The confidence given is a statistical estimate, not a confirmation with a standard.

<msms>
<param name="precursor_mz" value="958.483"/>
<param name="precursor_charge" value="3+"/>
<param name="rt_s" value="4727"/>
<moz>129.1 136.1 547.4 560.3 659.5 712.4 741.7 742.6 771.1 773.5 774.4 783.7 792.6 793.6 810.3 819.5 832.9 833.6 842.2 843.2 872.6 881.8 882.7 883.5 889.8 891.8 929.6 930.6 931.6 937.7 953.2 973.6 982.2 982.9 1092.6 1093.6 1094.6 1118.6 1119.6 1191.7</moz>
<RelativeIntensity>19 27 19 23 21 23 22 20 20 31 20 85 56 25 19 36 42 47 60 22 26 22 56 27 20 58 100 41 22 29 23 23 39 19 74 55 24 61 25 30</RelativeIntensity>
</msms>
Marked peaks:
| m/z | ion |
|---|---|
| 659.5 | y5 |
| 773.5 | y6 |
| 872.6 | y7 |
| 929.6 | y8 |
| 1092.6 | y9 |
| 1191.7 | y10 |
| 712.4 | b6 |
| 792.6 | b15++ |
| 842.2 | b16++ |
| 891.8 | b17++ |
| 783.7 | b15-H2O++ |
| 882.7 | b17-H2O++ or y24+++ |
| 136.1 | immonium Y |
| 774.4 | y6 isotope |
| 930.6 | y8 isotope |
| 1093.6 | y9 isotope |
Best candidate: KVLFSHPGSN[Deamidated]DLDATVVYGVNQDQLR
Confidence in the match: moderate, 75%
Alternatives: none close
Neutral mass: 2872.427 Da

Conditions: Protease for the digest: trypsin. Mass spectrometer: Orbitrap Fusion. Fragmentation method: HCD. Fragment tolerance: 0.5 m/z.